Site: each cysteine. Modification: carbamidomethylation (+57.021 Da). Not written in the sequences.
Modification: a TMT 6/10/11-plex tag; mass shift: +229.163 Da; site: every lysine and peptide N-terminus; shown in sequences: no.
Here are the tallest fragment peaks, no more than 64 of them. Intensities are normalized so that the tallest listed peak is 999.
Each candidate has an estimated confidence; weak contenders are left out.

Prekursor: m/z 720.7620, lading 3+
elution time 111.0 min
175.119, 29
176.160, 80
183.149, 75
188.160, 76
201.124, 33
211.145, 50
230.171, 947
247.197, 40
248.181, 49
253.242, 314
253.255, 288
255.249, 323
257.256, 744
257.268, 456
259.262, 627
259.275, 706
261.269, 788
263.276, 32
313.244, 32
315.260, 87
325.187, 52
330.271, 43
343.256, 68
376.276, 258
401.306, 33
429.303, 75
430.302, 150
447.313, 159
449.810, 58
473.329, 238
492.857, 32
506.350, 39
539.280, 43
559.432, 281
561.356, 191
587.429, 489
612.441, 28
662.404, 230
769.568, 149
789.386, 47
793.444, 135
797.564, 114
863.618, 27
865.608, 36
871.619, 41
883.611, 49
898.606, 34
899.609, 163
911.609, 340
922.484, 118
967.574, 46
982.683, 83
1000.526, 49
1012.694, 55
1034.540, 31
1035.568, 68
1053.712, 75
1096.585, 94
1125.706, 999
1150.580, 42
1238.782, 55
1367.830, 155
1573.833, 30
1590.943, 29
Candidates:
- KPINVDIEMTNAK: 0.99
Species: Mytilus galloprovincialis; Observed mass: 2159.264 Da; Cleavage: one end was not made by the enzyme
Identified fragments: 376.28 y1 +K, 447.31 y2 +A, 561.36 y3 +N, 662.40 y4 +T, 793.44 y5 +M, 922.48 y6 +E, 1035.57 y7 +I, 1573.83 y12, 587.43 b1 +K, 797.56 b3 +PI, 911.61 b4 +N, 1125.71 b6 +VD, 1238.78 b7 +I, 1367.83 b8 +E, 429.30 y2-18, 559.43 a1, 769.57 a3, 883.61 a4, 325.19 internal PIN, 539.28 internal PINVD, 230.17 cleaved tag

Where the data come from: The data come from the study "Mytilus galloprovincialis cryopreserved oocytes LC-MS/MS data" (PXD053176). The biological material was derived from Mytilus galloprovincialis. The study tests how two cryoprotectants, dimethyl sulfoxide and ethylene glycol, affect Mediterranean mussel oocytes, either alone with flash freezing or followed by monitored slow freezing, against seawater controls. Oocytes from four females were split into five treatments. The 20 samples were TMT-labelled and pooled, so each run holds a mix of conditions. Conditions of this sample: material: oocytes; multiplexed conditions: seawater control, DMSO 1.5 M, ethylene glycol 1.5 M, each cryoprotectant with flash freezing or monitored slow freezing; fraction: 6. enzyme=trypsin. Data acquired on LTQ Orbitrap Elite.